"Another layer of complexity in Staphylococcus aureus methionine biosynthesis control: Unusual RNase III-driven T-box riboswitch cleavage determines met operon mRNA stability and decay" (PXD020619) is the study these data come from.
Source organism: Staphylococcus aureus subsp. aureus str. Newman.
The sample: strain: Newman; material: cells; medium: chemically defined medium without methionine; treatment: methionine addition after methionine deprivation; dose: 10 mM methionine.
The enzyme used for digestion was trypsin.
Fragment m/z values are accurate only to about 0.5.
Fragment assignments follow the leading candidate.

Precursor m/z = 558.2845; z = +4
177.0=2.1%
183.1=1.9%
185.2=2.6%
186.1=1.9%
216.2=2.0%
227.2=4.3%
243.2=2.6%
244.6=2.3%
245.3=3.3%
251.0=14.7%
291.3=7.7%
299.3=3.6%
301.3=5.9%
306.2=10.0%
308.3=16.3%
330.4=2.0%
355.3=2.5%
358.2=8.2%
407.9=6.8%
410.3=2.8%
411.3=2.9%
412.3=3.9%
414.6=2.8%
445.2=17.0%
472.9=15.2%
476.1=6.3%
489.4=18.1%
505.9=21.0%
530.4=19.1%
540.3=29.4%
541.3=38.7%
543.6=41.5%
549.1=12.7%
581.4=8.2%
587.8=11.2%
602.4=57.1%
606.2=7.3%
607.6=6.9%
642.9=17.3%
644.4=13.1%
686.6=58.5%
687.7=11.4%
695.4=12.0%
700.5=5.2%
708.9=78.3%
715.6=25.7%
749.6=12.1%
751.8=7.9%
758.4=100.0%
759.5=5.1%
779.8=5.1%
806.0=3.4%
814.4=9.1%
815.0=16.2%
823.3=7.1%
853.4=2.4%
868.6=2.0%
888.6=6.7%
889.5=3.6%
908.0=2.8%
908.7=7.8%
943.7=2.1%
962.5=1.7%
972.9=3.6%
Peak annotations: 245.3 y4(2+), 358.2 y3-17 or y6(2+), 489.4 y4, 543.6 b14(3+), 581.4 b5-17 or b15(3+), 587.8 b10(2+), 602.4 y5, 644.4 b11(2+), 695.4 b18(3+), 708.9 b12(2+), 715.6 y6, 749.6 b13-18(2+), 758.4 b13(2+), 814.4 y7, 815.0 b14(2+), 943.7 y8
Likeliest peptide: AQHFNSKDDMIEVLINDLK
ID confidence: very likely, 90%
Alternative assignments: nothing close
Mass error: -0.5 ppm
Bond coverage: 7 of 18
Protein's organism: Staphylococcus aureus